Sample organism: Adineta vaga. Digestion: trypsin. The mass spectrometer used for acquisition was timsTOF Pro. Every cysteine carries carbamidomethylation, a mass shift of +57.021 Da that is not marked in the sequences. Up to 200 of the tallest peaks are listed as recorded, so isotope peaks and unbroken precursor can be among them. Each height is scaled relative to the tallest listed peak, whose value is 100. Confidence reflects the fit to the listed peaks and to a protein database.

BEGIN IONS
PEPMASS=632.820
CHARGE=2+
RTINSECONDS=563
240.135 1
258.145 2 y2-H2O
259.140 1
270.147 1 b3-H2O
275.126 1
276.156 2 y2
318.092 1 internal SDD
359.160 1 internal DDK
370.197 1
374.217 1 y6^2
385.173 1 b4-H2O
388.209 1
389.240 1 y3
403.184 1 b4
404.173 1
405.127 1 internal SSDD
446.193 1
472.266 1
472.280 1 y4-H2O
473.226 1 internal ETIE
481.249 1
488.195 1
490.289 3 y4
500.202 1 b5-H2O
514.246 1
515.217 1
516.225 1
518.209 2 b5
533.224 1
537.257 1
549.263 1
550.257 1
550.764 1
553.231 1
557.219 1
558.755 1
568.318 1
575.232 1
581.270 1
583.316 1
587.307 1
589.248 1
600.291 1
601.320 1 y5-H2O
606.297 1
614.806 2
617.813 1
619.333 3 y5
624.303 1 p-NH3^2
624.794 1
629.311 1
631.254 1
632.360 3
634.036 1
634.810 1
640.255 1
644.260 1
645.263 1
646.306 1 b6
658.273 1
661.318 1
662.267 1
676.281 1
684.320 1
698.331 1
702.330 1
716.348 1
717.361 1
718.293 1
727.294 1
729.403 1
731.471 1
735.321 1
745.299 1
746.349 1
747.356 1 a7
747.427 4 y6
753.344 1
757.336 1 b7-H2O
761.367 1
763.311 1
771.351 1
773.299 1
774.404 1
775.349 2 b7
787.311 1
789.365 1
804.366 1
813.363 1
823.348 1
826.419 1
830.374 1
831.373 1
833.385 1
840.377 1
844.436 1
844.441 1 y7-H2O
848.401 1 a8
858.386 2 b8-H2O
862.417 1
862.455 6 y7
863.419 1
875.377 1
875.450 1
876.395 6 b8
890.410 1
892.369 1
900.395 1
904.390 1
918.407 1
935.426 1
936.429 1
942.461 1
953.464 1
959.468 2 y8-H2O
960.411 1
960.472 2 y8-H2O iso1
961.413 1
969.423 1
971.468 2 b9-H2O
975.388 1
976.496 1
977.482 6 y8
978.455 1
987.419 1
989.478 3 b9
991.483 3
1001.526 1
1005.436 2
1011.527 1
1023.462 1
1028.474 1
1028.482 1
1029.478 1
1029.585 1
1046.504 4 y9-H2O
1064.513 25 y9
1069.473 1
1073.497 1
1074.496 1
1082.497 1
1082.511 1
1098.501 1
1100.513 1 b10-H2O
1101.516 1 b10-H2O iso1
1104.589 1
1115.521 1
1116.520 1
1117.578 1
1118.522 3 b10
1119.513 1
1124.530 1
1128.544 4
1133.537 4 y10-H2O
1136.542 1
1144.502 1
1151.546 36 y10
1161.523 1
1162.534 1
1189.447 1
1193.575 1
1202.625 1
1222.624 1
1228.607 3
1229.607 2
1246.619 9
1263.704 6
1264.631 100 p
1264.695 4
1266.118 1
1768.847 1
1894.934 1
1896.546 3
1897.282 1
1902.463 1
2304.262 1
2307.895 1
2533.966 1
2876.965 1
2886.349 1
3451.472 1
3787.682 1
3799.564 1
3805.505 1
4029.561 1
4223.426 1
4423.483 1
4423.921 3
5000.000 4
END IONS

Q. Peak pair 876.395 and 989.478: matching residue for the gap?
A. The observed gap, 113.083, agrees with the residue mass of leucine or isoleucine (L/I), 113.084.

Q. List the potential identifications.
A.
#1 LSSDDKETIEK (very strong, 99%)